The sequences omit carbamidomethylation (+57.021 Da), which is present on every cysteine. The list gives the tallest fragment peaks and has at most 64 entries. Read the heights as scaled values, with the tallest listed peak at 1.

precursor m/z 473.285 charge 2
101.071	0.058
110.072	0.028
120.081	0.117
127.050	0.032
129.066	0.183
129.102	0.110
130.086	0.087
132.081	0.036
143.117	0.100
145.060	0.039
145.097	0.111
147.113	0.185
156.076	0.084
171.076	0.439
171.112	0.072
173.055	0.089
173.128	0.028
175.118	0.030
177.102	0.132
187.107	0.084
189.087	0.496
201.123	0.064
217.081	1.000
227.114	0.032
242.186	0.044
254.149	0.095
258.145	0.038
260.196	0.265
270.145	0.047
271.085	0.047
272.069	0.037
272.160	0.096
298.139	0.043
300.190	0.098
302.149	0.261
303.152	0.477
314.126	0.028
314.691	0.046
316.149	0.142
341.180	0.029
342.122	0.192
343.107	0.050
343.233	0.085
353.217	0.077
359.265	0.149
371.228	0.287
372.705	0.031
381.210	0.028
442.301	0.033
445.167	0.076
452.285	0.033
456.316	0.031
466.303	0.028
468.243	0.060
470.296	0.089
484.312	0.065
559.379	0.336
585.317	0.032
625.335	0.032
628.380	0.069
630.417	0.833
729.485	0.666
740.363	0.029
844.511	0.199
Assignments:
217.08	b2
630.42	y6
729.49	y7
189.09	a2
559.38	y5
371.23	internal VASL
260.20	y2
844.51	y8
147.11	y1
359.27	y3
316.15	b3
129.10	y1-H2O
143.12	internal VA-CO
300.19	internal SLV
272.16	internal ASL
254.15	internal ASL-H2O
130.09	y1-NH3
171.11	internal VA
201.12	internal SL
242.19	y2-H2O
298.14	b3-H2O
258.15	internal VAS
173.13	internal SL-CO
Likeliest peptide: TDVASLVLK, probability 0.99
Molecular formula: C42H76N10O14
Share of listed intensity explained: 61%
Cleavages seen: 7 of 8
Observed mass: 944.555 Da
Residues whose order the peaks leave open: S5-L6

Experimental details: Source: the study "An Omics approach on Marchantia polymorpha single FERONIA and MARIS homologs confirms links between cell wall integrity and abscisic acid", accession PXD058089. The sample was taken from Marchantia polymorpha. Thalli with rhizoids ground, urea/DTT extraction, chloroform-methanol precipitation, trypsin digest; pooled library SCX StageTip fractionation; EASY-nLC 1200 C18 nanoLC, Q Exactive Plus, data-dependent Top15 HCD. Recorded for this sample: run type: fraction series; material: thallus with rhizoids; pooled conditions: Tak-1, Tak-2, Mpfer-1, Mpmri-1; extract: strong cation exchange fractionation; fraction: SCX fraction 6. The proteins were cleaved with trypsin. How were the spectra acquired? On Q Exactive Plus, using HCD.